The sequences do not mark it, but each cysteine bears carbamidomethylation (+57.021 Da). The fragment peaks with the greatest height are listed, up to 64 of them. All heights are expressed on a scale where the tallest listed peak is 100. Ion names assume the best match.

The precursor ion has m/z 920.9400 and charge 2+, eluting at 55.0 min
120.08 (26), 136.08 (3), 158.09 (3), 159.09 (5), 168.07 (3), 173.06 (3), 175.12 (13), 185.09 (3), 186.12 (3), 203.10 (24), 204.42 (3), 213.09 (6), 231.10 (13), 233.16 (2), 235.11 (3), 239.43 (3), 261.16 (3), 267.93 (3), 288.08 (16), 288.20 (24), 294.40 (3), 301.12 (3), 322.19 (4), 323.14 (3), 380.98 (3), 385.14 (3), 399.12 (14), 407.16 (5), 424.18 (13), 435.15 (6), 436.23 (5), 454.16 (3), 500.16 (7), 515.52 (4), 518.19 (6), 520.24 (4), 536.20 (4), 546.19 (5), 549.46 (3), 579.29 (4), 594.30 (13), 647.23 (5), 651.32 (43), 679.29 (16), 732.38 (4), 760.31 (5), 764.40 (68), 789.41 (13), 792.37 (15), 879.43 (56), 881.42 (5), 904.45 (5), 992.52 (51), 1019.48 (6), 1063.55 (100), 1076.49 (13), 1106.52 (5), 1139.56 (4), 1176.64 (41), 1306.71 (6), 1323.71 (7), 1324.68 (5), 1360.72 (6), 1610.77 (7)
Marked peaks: y1 (175.12), y2 (322.19), y3 (436.23), y5 (594.30), y6 (651.32), y7 (764.40), y8 (879.43), y9 (992.52), y10 (1063.55), y11 (1176.64), y12 (1323.71), y15 (1610.77), b2 (231.10), y1-NH3 (158.09), b2-H2O (213.09), b4-H2O (385.14), b5-H2O (500.16), b6-H2O (647.23), b7-H2O (760.31), a2 (203.10), internal N[+0.9840]G (173.06), internal FL-CO (233.16), internal FL (261.16), internal N[+0.9840]GD (288.08), internal N[+0.9840]GDF (435.15), Imm-F (120.08)
Call: TEN[+0.9840]GDFLALDLGGTNFR (high)
Precursor mass error: +0.8 ppm
Intensity explained: 70%
Cleavages seen: 12 of 16
Source protein: Hexokinase-1 (HK1, P19367)
Protein's organism: Homo sapiens

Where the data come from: The sample material stems from Homo sapiens. Fragmentation mode: HCD.